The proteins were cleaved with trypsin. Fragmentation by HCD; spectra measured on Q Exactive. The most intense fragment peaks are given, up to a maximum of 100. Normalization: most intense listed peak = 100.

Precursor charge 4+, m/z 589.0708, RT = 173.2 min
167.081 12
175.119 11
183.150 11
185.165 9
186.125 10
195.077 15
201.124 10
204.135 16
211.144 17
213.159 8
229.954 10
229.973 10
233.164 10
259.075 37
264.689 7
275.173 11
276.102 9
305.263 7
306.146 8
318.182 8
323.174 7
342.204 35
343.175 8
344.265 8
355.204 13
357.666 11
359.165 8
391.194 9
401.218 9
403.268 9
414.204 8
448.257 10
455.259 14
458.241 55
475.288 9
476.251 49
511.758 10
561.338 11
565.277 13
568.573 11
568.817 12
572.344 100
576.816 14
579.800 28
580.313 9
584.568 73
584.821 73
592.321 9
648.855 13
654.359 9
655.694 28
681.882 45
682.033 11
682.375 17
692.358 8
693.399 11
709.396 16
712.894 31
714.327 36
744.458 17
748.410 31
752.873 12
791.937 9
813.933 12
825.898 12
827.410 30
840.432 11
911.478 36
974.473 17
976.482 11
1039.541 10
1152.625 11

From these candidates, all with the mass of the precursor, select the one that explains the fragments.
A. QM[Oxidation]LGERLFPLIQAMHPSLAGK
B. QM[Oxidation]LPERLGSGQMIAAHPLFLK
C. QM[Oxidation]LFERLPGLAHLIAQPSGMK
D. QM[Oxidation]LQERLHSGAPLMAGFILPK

Option A. Ion types: b and y; matched: 15 for A, 5 for B, 5 for C and 5 for D.

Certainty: 0.99
Peak identities:
| m/z | ion |
|---|---|
| 183.150 | int. PL-CO |
| 186.125 | y2-H2O |
| 201.124 | int. SL |
| 204.135 | y2 |
| 211.144 | int. PL |
| 259.075 | b2-NH3 |
| 275.173 | y3 |
| 276.102 | b2 |
| 343.175 | int. GER |
| 355.204 | y7++ |
| 357.666 | b6-NH3++ |
| 414.204 | b7-NH3++ |
| 475.288 | y5 |
| 511.758 | y10-NH3++ |
| 572.344 | y6 |
| 576.816 | y11++ |
| 584.568 | p-H2O++++ |
| 584.821 | p-NH3++++ |
| 592.321 | b10-H2O++ |
| 648.855 | b11-H2O++ |
| 655.694 | y18+++ |
| 681.882 | y13++ |
| 693.399 | y19+++ |
| 709.396 | y7 |
| 712.894 | b12-H2O++ |
| 714.327 | b6-NH3 |
| 748.410 | b13-H2O++ |
| 813.933 | b14-H2O++ |
| 827.410 | b7-NH3 |
| 840.432 | y8 |
| 911.478 | y9 |
| 974.473 | b8-NH3 |
| 1039.541 | y10 |
| 1152.625 | y11 |